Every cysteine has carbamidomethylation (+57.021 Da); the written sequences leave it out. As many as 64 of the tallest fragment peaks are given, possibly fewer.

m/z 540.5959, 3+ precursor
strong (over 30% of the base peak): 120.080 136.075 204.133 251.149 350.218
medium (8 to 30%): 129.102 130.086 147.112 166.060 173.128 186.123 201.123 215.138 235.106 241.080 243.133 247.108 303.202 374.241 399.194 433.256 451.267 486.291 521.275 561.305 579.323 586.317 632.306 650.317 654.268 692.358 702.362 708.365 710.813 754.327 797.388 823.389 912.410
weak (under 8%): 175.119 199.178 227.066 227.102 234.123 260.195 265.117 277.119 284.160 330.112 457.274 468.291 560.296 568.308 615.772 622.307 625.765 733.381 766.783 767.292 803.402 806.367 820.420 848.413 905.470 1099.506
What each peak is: 147.112: y1; 204.133: y2; 303.202: y3; 374.241: y4; 521.275: y5; 650.317: y6; 797.388: y7; 399.194: y7²⁺; 912.410: y8; 251.149: b2; 350.218: b3; 451.267: b4; 579.323: b5; 708.365: b6; 823.389: b7; 1099.506: b9; 129.102: y1-H2O; 130.086: y1-NH3; 186.123: y2-H2O; 457.274: y5-CH4SO; 586.317: y6-CH4SO; 632.306: y6-H2O; 733.381: y7-CH4SO; 848.413: y8-CH4SO; 433.256: b4-H2O; 561.305: b5-H2O; 806.367: b7-NH3; 173.128: internal VT-CO; 201.123: internal VT; 277.119: internal FE; 120.080: immonium F
Best hit: IHVTQEDFEM(+15.99)AVGK (confidence 99%)
Chemical formula: C70H110N18O24S
Precursor error: -0.1 ppm
Bond coverage: 12 of 13
Measured neutral mass: 1618.766 Da
Order not shown by the fragments: I1-H2

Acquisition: The sample analysed here came from Caenorhabditis elegans. Sample details: material: embryos; treatment: heat stress (26 °C); extract: GFP-Trap immunoprecipitation. Cleavage enzyme: trypsin. Instrument used: Orbitrap Exploris 480. Fragmentation used: HCD.